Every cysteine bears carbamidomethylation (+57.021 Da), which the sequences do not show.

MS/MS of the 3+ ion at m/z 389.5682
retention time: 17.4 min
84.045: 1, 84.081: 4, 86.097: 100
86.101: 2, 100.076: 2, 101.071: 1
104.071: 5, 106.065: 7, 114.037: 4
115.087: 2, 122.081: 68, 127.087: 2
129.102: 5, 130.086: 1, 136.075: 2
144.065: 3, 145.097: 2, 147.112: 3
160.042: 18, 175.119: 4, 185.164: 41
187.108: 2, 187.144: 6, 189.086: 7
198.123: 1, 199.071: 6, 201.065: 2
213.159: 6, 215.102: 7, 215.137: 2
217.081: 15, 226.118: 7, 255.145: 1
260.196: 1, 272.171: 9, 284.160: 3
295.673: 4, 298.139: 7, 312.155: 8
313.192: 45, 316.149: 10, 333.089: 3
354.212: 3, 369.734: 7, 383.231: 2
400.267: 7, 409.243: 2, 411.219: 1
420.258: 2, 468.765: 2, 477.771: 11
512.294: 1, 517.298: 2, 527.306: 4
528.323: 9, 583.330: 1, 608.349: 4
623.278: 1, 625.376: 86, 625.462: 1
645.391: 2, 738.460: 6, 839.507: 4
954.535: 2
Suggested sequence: LVDTLPQKPR
P(correct): 99%
Could also be: none
Matched intensity: 73%
Bonds covered: 9 of 9
From protein: Uteroglobin (SCGB1A1, P11684)
Taxon: Homo sapiens
Measured neutral mass: 1165.683 Da
Identified fragments: 84.045 Q-NH3 immonium, 84.081 K-NH3 immonium, 86.097 L/I immonium, 101.071 Q immonium, 175.119 y1+, 185.164 a2+, 187.108 int(VD-CO), 187.144 int(TL-CO), 189.086 int(DT-CO), 198.123 int(PQ-CO), 199.071 int(DT-H2O), 213.159 b2+, 215.102 int(VD), 215.137 int(TL), 217.081 int(DT), 226.118 int(PQ), 255.145 y2-NH3+, 272.171 y2+, 298.139 int(VDT-H2O), 313.192 y5++, 316.149 int(VDT), 354.212 int(PQK), 369.734 y6++, 400.267 y3+, 411.219 b4-H2O+, 420.258 y7++, 468.765 y8-H2O++, 477.771 y8++, 527.306 y9++, 528.323 y4+, 608.349 y5-NH3+, 625.376 y5+, 738.460 y6+, 839.507 y7+, 954.535 y8+

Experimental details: Sample organism: Homo sapiens. The sample: material: urine; time: within 72 hours of birth; extract: MStern Blotting tryptic digest. The proteins underwent trypsin digestion. Acquisition: HCD on Q Exactive.